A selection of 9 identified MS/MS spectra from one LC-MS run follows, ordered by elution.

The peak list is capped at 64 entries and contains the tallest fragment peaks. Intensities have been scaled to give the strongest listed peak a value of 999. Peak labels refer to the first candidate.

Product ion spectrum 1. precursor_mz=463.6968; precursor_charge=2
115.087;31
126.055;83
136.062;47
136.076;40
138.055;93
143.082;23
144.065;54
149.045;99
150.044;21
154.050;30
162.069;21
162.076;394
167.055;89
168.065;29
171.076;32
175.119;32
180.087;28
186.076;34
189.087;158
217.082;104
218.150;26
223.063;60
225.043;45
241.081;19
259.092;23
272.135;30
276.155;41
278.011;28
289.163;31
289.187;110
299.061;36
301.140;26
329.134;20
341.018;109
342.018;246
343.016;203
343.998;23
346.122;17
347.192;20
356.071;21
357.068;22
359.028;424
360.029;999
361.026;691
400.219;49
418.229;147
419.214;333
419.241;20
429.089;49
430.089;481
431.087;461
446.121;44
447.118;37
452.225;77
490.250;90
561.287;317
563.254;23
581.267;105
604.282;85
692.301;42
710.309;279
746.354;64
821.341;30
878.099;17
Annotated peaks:
mz,ion
136.076,imm(Y)
175.119,y1
189.087,a2
217.082,b2
272.135,y2-NH3
289.163,y2
346.122,b3
452.225,y3
563.254,y4-H2O
581.267,y4
692.301,y5-H2O
710.309,y5
821.341,y6-H2O
Possible identities:
1. SEEEYNR (probable)
Order not shown by the fragments: S1-E2

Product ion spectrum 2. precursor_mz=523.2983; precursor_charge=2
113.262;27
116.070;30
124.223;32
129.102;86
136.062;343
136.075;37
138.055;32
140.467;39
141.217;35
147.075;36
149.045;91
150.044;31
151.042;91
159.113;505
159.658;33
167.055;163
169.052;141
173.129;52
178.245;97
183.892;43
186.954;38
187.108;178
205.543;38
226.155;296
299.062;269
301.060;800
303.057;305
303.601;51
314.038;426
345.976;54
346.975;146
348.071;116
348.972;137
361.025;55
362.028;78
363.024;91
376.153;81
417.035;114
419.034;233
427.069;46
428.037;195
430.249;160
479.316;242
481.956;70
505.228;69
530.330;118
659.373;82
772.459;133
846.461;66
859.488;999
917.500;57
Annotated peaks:
mz,ion
129.102,y1-H2O
159.113,a2
187.108,b2
430.249,y8²⁺
530.330,y5
659.373,y6
772.459,y7
859.488,y8
Possible identities:
1. SVSLETGPKK (probable)
Order not shown by the fragments: S1-V2, T6-K10

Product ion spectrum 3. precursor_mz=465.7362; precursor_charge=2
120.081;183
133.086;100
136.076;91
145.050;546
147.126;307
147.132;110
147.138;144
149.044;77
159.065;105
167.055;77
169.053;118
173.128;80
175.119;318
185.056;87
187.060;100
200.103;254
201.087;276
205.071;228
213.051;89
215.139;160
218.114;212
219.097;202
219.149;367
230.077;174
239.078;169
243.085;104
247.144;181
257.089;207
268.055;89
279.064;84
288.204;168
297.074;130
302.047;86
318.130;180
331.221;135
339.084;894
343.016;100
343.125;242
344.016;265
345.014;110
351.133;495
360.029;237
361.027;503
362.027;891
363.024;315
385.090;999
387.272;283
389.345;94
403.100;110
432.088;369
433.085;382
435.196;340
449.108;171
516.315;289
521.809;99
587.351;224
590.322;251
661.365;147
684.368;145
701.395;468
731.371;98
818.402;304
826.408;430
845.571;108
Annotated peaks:
mz,ion
175.119,y1
213.051,b2-NH3
230.077,b2
288.204,y2
387.272,y3
516.315,y4
587.351,y5
684.368,y6-NH3
701.395,y6
Possible identities:
1. NDNAEVLR (probable)
Organism: Streptococcus pneumoniae
Order not shown by the fragments: N1-D2

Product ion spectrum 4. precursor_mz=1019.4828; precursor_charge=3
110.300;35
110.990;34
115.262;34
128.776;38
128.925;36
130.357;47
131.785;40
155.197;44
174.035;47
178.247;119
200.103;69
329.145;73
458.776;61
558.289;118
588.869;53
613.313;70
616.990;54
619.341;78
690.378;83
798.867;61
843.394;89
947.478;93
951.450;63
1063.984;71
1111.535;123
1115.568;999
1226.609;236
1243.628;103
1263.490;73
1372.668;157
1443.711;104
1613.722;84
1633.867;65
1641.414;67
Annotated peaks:
mz,ion
200.103,internal QA
329.145,internal QAE
558.289,y11²⁺
613.313,y12-H2O²⁺
619.341,y6
690.378,y7
798.867,b16-NH3²⁺
947.478,y9
1111.535,b11
1115.568,y11
1226.609,y12-NH3
1243.628,y12
1372.668,y13
1443.711,y14
Possible identities:
1. VADAENKPSQATADSQAEQPAQEAQASSVK (probable)
Order not shown by the fragments: V1-A11, T12-Q16, P20-A21, Q22-E23, Q25-K30

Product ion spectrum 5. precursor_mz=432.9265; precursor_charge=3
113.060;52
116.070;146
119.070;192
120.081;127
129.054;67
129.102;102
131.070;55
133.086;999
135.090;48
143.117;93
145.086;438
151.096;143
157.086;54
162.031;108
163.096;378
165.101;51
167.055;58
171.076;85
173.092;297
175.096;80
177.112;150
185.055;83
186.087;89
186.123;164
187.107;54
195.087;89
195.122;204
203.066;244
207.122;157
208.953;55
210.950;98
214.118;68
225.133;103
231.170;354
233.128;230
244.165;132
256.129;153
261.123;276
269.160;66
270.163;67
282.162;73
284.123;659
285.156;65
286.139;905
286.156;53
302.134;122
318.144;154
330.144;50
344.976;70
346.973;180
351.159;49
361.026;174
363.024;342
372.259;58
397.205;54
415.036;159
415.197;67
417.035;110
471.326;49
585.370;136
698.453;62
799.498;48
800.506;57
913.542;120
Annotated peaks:
mz,ion
129.102,y1-H2O
143.117,a2
244.165,y2
285.156,b3
372.259,y3
471.326,y4
585.370,y5
698.453,y6
799.498,y7
913.542,y8
Possible identities:
1. VANVNTINVKPK (probable)
Organism: Streptococcus pneumoniae
Order not shown by the fragments: V1-N3, P11-K12

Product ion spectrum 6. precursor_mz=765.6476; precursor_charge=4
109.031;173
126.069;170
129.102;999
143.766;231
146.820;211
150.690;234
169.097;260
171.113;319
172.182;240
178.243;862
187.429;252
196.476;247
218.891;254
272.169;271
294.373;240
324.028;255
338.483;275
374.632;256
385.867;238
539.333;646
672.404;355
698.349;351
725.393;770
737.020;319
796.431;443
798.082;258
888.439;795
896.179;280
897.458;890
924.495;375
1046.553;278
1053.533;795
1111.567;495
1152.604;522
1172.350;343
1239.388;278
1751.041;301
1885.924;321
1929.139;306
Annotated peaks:
mz,ion
169.097,internal PA
171.113,b2
272.169,y2
539.333,y5
698.349,y26⁴⁺
725.393,y7
796.431,y8
798.082,b23³⁺
888.439,y17-H2O²⁺
897.458,y17²⁺
924.495,y9
1053.533,y10
1152.604,y11
Possible identities:
1. VAVKPESQPSDKPAEESKVEQAGEPVAPR (probable)
Organism: Streptococcus pneumoniae
Order not shown by the fragments: V1-A2, K4-K12, P13-K18, P25-A27, P28-R29

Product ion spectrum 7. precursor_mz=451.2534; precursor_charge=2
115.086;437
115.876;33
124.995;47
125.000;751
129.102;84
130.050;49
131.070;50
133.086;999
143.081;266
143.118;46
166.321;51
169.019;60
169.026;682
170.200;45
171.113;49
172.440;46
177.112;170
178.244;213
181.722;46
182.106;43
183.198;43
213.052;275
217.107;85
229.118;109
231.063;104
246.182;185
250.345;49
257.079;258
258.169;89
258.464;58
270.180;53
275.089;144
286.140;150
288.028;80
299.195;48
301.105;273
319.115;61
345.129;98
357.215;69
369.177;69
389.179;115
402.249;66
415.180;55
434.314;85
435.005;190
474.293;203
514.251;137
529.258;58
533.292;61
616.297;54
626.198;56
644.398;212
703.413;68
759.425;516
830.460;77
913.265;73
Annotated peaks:
mz,ion
115.086,a2
129.102,y1-H2O
143.081,b2
246.182,y2
270.180,internal GIV
286.140,internal DGI
357.215,y3-H2O
474.293,y4
644.398,y6
759.425,y7
830.460,y8
Possible identities:
1. AADGIVEVK (confident)
Organism: Streptococcus pneumoniae
Order not shown by the fragments: G4-I5, V6-E7, V8-K9

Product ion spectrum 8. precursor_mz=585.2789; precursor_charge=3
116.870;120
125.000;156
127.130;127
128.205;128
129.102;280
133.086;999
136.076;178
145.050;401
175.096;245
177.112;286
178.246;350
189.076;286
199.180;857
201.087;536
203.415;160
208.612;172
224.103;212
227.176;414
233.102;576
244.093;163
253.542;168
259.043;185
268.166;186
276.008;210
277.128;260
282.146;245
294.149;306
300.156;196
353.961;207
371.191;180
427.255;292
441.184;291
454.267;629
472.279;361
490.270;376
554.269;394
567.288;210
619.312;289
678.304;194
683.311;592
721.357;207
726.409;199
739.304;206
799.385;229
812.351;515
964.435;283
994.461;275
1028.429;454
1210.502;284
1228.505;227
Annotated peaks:
mz,ion
129.102,y1-H2O
199.180,a2
227.176,b2
282.146,internal EAV-H2O
294.149,y2
300.156,internal EAV
371.191,internal EAVA
427.255,b4
441.184,y3
490.270,y4-CH4SO
554.269,y4
619.312,y5-CH4SO
683.311,y5
726.409,b7
812.351,y6
964.435,y8-CH4SO
1028.429,y8
1210.502,y10-H2O
1228.505,y10
Possible identities:
1. LIEAVAETDEELM[+15.9949]M[+15.9949]K (confident)
Organism: Streptococcus pneumoniae
Order not shown by the fragments: E3-A4, A6-E7, T8-D9, M14-K15

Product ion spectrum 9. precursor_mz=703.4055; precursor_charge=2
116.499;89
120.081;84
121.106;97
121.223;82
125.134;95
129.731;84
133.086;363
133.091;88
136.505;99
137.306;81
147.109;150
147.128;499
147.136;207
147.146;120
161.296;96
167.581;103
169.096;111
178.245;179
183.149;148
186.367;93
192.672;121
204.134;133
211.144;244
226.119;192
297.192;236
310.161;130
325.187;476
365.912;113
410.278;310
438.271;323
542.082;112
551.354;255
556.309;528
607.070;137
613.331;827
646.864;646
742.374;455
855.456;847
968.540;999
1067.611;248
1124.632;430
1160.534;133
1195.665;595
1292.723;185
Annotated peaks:
mz,ion
169.096,internal PA
183.149,a2
204.134,y2
211.144,b2
226.119,internal PAG
325.187,internal PAGV
410.278,a5
438.271,b5
551.354,b6
556.309,y6
613.331,y7
646.864,y14²⁺
742.374,y8
855.456,y9
968.540,y10
1067.611,y11
1124.632,y12
1195.665,y13
1292.723,y14
Possible identities:
1. IPAGVLLEGPPGTGK (confident)
Organism: Streptococcus pneumoniae
Order not shown by the fragments: P10-T13, G14-K15

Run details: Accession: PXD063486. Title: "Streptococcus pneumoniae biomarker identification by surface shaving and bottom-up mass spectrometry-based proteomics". This one is from Streptococcus pneumoniae. Surface proteomics of 11 genetically diverse clinical Streptococcus pneumoniae strains, selected by pan-genome analysis, to find species-specific protein and peptide biomarkers for diagnostics and treatment targets. Each strain was surface-shaved with trypsin in three biological replicates and analysed by label-free LC-MS/MS. Cells grown 18 h on Columbia blood agar, washed in PBS, immobilised in LPI flow cells, surface-shaved with trypsin 20 min, overnight digestion, desalted; nanoLC C18, 90 min gradient, Orbitrap DDA HCD, label-free quantification. Sample details: strain: CCUG 17113; material: intact cells (surface-shaved peptides); medium: Columbia agar with 5% horse blood; time: 18 h (stationary phase); extract: trypsin surface shaving; method: Orbitrap Fusion Lumos, DDA. The proteins were cleaved with trypsin.